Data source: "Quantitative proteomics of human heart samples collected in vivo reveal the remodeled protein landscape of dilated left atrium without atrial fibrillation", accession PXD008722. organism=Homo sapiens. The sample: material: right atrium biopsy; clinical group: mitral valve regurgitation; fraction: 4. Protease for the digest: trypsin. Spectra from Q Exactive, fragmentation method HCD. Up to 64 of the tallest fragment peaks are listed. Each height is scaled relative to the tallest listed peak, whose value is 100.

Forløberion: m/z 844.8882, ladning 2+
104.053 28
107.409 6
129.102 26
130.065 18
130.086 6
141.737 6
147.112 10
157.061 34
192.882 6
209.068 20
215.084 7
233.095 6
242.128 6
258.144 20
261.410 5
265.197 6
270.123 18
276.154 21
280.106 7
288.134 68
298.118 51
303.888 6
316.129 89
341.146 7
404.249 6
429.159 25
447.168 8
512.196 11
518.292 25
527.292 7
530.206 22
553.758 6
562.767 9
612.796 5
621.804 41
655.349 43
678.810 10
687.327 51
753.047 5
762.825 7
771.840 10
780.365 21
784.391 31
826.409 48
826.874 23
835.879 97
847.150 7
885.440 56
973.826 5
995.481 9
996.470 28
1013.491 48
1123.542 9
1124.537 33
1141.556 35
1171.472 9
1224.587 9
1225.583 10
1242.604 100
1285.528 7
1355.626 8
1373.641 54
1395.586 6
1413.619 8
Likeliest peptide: EWMTQQTEHNKEK
Probability: 99%
PTMs: none | Formula: C71H109N21O25S | Share of listed intensity explained: 81% | Backbone bonds with an ion: 12 of 12 | Order not shown by the fragments: none
Labelled peaks:
104.053 28 [M immonium]
107.409 6 [n/a]
129.102 26 [y1-H2O]
130.065 18 [n/a]
130.086 6 [y1-NH3]
141.737 6 [n/a]
147.112 10 [y1]
157.061 34 [n/a]
192.882 6 [n/a]
209.068 20 [n/a]
215.084 7 [internal MT-H2O]
233.095 6 [internal MT]
242.128 6 [n/a]
258.144 20 [y2-H2O]
261.410 5 [n/a]
265.197 6 [n/a]
270.123 18 [n/a]
276.154 21 [y2]
280.106 7 [n/a]
288.134 68 [a2]
298.118 51 [b2-H2O]
303.888 6 [n/a]
316.129 89 [b2]
341.146 7 [n/a]
404.249 6 [y3]
429.159 25 [b3-H2O]
447.168 8 [b3]
512.196 11 [n/a]
518.292 25 [y4]
527.292 7 [n/a]
530.206 22 [b4-H2O]
553.758 6 [n/a]
562.767 9 [y9-NH3++]
612.796 5 [y10-H2O++]
621.804 41 [y10++]
655.349 43 [y5]
678.810 10 [y11-NH3++]
687.327 51 [y11++]
753.047 5 [n/a]
762.825 7 [b12-H2O++]
771.840 10 [b12++]
780.365 21 [y12++]
784.391 31 [y6]
826.409 48 [n/a]
826.874 23 [n/a]
835.879 97 [precursor-H2O++]
847.150 7 [n/a]
885.440 56 [y7]
973.826 5 [n/a]
995.481 9 [y8-H2O]
996.470 28 [y8-NH3]
1013.491 48 [y8]
1123.542 9 [y9-H2O]
1124.537 33 [y9-NH3]
1141.556 35 [y9]
1171.472 9 [b9]
1224.587 9 [y10-H2O]
1225.583 10 [y10-NH3]
1242.604 100 [y10]
1285.528 7 [b10]
1355.626 8 [y11-H2O]
1373.641 54 [y11]
1395.586 6 [n/a]
1413.619 8 [b11]